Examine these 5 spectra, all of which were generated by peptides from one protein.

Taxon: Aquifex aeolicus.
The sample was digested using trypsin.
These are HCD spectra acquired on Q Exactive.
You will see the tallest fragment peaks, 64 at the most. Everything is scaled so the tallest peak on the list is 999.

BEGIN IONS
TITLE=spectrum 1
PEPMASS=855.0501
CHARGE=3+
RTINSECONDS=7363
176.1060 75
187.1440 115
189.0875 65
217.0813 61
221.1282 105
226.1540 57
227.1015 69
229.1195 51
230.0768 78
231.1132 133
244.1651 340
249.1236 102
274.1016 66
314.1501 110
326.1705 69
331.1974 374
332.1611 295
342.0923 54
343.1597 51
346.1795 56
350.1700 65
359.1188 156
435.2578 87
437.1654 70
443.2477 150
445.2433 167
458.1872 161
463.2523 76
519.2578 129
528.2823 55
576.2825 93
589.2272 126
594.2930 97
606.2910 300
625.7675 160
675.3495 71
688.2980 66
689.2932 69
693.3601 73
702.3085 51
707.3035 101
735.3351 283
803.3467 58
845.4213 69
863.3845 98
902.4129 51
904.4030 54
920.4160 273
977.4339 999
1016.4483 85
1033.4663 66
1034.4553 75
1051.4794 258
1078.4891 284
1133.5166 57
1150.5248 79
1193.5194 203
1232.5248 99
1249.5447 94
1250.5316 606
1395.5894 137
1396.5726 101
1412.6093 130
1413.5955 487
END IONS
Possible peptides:
- FTTIMVDNEVYGN[Deamidated]TGGQESGMSPK, probability 0.98
Identified fragments: [(189.09, "N[Deamidated]T-CO internal"), (217.08, "N[Deamidated]T internal"), (221.13, "a2"), (226.15, "y2-H2O"), (229.12, "EV internal"), (230.08, "DN internal"), (231.11, "b2-H2O"), (244.17, "y2"), (249.12, "b2"), (274.10, "GN[Deamidated]T internal"), (331.20, "y3"), (332.16, "b3-H2O"), (343.16, "NEV internal"), (346.18, "TIM internal"), (350.17, "b3"), (359.12, "DNE internal"), (435.26, "a4"), (437.17, "YGN[Deamidated]T internal"), (445.24, "b4-H2O"), (458.19, "VDNE internal"), (463.25, "b4"), (519.26, "y5"), (576.28, "b5-H2O"), (594.29, "b5"), (606.29, "y6"), (625.77, "y13(2+)"), (675.35, "b6-H2O"), (693.36, "b6"), (707.30, "y14(2+)"), (735.34, "y7"), (863.38, "y8"), (902.41, "y9-H2O"), (920.42, "y9"), (977.43, "y10"), (1033.47, "b9-H2O"), (1034.46, "b9-NH3"), (1051.48, "b9"), (1078.49, "y11"), (1133.52, "b10-NH3"), (1193.52, "y12"), (1232.52, "y13-H2O"), (1250.53, "y13"), (1395.59, "y14-H2O"), (1396.57, "y14-NH3"), (1413.60, "y14")]

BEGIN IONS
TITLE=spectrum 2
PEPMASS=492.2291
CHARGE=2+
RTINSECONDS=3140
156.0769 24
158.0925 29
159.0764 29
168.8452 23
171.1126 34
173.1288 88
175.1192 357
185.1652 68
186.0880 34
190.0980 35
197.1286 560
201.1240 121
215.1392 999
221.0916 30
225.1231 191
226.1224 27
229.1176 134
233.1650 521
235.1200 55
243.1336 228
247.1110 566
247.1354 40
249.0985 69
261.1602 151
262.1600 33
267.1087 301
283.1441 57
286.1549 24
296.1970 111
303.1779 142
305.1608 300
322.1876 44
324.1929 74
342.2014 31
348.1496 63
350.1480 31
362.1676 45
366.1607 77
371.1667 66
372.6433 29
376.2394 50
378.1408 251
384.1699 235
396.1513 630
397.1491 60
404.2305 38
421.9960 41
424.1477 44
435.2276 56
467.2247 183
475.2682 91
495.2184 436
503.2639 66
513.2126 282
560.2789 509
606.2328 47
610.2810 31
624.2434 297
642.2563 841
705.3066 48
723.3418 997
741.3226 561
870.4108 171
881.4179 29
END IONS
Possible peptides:
- ELVEEHPM, probability 0.99
Identified fragments: [(215.14, "a2"), (225.12, "b2-H2O"), (243.13, "b2"), (247.11, "y2"), (324.19, "b3-H2O"), (342.20, "b3"), (366.16, "y3-H2O"), (371.17, "y6(2+)"), (378.14, "EEH-H2O internal"), (384.17, "y3"), (396.15, "EEH internal"), (495.22, "VEEH internal"), (513.21, "y4"), (624.24, "y5-H2O"), (642.26, "y5"), (741.32, "y6")]

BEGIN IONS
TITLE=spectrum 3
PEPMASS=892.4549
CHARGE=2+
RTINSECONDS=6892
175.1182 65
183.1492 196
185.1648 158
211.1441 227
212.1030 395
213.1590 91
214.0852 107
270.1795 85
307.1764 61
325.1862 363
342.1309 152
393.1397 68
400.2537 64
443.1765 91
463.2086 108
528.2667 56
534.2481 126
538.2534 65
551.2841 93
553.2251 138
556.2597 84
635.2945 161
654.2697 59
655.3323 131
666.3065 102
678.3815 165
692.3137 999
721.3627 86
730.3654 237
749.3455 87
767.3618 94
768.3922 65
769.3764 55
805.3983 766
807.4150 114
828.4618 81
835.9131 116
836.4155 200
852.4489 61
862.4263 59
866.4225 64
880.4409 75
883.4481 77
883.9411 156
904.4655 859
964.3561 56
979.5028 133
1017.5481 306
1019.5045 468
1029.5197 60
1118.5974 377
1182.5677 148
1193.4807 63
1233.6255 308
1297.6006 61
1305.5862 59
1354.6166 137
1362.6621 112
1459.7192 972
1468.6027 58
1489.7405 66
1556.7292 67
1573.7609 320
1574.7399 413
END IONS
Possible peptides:
- LPNPEDTIVIGTAGC[Carbamidomethyl]AR, probability 0.99
Identified fragments: [(175.12, "y1"), (183.15, "a2"), (185.16, "IV-CO internal"), (211.14, "b2"), (212.10, "PN internal"), (213.16, "IV internal"), (270.18, "VIG internal"), (307.18, "b3-H2O"), (325.19, "b3"), (342.13, "PED internal"), (443.18, "PEDT internal"), (463.21, "y4"), (534.25, "y5"), (551.28, "b5"), (553.23, "PNPED internal"), (556.26, "PEDTI internal"), (635.29, "y6"), (654.27, "PNPEDT internal"), (655.33, "PEDTIV internal"), (666.31, "b6"), (692.31, "y7"), (721.36, "y14-H2O(2+)"), (730.37, "y14(2+)"), (749.35, "b7-H2O"), (767.36, "b7"), (805.40, "y8"), (835.91, "y16(2+)"), (836.42, "y16(2+) 13C"), (852.45, "a8"), (862.43, "b8-H2O"), (880.44, "b8"), (883.45, "p-H2O(2+)"), (883.94, "p-NH3(2+)"), (904.47, "y9"), (979.50, "b9"), (1017.55, "y10"), (1118.60, "y11"), (1233.63, "y12"), (1362.66, "y13"), (1459.72, "y14"), (1556.73, "y15-NH3"), (1573.76, "y15")]

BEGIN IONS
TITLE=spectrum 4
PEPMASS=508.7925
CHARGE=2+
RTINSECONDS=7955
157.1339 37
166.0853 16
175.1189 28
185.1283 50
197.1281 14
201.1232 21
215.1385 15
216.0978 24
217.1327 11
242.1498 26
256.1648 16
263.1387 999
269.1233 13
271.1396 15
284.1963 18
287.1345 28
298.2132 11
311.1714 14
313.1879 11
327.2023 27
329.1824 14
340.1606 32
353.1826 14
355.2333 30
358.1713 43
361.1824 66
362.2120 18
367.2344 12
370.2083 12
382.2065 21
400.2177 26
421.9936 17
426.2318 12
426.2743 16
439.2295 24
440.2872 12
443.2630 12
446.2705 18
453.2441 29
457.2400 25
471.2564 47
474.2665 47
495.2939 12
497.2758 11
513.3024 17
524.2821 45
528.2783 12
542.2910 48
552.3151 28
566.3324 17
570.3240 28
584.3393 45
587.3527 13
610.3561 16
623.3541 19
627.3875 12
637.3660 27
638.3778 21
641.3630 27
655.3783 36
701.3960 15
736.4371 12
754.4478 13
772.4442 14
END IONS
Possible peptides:
- LALSQAAVPF, probability 0.99
Identified fragments: [(157.13, "a2"), (166.09, "y1"), (185.13, "b2"), (197.13, "VP internal"), (201.12, "LS internal"), (216.10, "SQ internal"), (242.15, "AAV internal"), (263.14, "y2"), (269.12, "SQA-H2O internal"), (271.14, "QAA internal"), (287.13, "SQA internal"), (298.21, "b3"), (311.17, "LSQ-H2O internal"), (329.18, "LSQ internal"), (358.17, "SQAA internal"), (362.21, "y3"), (367.23, "b4-H2O"), (370.21, "QAAV internal"), (400.22, "ALSQ internal"), (495.29, "b5-H2O"), (513.30, "b5"), (566.33, "b6-H2O"), (584.34, "b6"), (637.37, "b7-H2O"), (655.38, "b7"), (736.44, "b8-H2O"), (754.45, "b8")]

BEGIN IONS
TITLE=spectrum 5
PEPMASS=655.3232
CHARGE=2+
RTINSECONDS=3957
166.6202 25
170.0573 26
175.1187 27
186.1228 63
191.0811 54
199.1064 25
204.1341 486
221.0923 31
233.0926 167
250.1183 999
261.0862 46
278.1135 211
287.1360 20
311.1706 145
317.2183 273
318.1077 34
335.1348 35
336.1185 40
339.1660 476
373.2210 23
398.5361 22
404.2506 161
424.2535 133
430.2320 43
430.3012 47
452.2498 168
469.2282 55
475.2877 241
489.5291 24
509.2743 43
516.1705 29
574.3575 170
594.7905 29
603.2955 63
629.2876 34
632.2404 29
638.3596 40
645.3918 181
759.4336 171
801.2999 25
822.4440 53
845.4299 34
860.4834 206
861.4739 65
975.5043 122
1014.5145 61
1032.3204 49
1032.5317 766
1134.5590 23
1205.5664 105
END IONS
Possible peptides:
- NYGDTNAVASGLK, probability 0.98
Identified fragments: [(221.09, "YG internal"), (250.12, "a2"), (261.09, "b2-NH3"), (278.11, "b2"), (287.14, "TNA internal"), (317.22, "y3"), (318.11, "b3-NH3"), (335.13, "b3"), (336.12, "YGD internal"), (404.25, "y4"), (475.29, "y5"), (574.36, "y6"), (645.39, "y7"), (759.43, "y8"), (860.48, "y9"), (975.50, "y10"), (1014.51, "y11-H2O"), (1032.53, "y11")]

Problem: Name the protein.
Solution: Ferredoxin oxidoreductase beta subunit (forB2, O67230).

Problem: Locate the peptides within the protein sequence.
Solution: ELVEEHPM (43-50), LPNPEDTIVIGTAGCAR (67-83), LALSQAAVPF (84-93), NYGDTNAVASGLK (97-109), FTTIMVDNEVYGNTGGQESGMSPK (150-173).

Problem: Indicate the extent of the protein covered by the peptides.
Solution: covered=72; length=289 residues; coverage=25%